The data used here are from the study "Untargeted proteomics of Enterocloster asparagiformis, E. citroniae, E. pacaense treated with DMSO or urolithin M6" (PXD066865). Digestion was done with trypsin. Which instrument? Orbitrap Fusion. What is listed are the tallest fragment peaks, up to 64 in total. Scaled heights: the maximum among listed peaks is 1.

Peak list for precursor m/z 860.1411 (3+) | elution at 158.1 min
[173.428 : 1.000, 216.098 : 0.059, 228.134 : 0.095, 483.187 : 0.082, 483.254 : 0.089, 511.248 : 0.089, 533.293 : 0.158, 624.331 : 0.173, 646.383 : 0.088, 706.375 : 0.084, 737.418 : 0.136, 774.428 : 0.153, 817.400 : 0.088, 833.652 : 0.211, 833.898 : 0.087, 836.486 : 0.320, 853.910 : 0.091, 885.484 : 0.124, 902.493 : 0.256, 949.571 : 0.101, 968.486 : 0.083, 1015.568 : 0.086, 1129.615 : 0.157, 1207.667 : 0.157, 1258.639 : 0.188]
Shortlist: {"LPQDGLLVINSGIENLQQITDGLK": 0.99}
Modified residues: none; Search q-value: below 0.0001; Species: [Clostridium] asparagiforme
Matched peaks: 533.293 = y5; 646.383 = y6; 774.428 = y7; 902.493 = y8; 1015.568 = y9; 1129.615 = y10; 1258.639 = y11; 511.248 = b5; 624.331 = b6; 737.418 = b7; 836.486 = b8; 949.571 = b9; 1207.667 = b12; 885.484 = y8-NH3; 706.375 = y13-NH3++; 483.254 = a5; 228.134 = int. IN